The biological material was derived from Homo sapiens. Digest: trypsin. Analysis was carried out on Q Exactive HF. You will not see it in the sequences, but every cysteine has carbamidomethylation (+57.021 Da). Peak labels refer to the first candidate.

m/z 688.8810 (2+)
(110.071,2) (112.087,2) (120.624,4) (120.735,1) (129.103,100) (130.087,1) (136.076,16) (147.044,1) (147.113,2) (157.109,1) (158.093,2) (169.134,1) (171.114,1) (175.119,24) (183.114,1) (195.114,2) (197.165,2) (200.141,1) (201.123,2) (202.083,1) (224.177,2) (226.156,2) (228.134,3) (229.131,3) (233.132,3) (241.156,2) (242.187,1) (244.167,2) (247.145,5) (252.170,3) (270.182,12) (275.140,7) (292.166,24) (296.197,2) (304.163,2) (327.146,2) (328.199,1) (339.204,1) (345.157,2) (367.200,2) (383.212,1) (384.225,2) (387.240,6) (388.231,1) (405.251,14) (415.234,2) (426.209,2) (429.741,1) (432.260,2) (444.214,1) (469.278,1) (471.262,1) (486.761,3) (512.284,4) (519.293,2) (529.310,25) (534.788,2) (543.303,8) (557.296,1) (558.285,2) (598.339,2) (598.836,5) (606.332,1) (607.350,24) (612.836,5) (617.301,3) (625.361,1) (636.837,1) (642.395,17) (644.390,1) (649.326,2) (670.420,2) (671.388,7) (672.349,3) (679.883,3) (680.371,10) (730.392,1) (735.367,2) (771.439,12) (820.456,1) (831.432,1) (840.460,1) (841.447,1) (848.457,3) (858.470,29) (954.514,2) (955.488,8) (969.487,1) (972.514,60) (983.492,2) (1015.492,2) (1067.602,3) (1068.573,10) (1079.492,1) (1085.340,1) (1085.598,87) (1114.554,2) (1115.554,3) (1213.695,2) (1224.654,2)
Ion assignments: R-NH3 immonium 112.087; Y immonium 136.076; y1-H2O 157.109; y1-NH3 158.093; y1 175.119; int. LN-CO 200.141; int. NS 202.083; int. PK 226.156; int. LN 228.134; int. KL 242.187; b2-NH3 275.140; b2 292.166; y2 304.163; b3-H2O 387.240; b3 405.251; y3-NH3 415.234; y7++ 429.741; y3 432.260; int. LNSE 444.214; y8++ 486.761; y4-NH3 512.284; b4 519.293; y4 529.310; y9-NH3++ 534.788; y9++ 543.303; y10-NH3++ 598.836; b5 606.332; y10++ 607.350; y5 642.395; prec-H2O++ 679.883; prec-NH3++ 680.371; b6 735.367; y6 771.439; a7 820.456; b7-NH3 831.432; y7-H2O 840.460; y7-NH3 841.447; b7 848.457; y7 858.470; y8-NH3 955.488; y8 972.514; y9-NH3 1068.573; y9 1085.598; y10 1213.695
Best hit: YKLNSELPKER
Probability correct: 99%
Formula: C61H101N17O19
Monoisotopic mass: 1375.7460 Da
Precursor error: +1.1 ppm
Share of listed intensity explained: 66%
Bonds covered: 10 of 10
Neutral mass: 1375.747 Da
Order taken from the database: none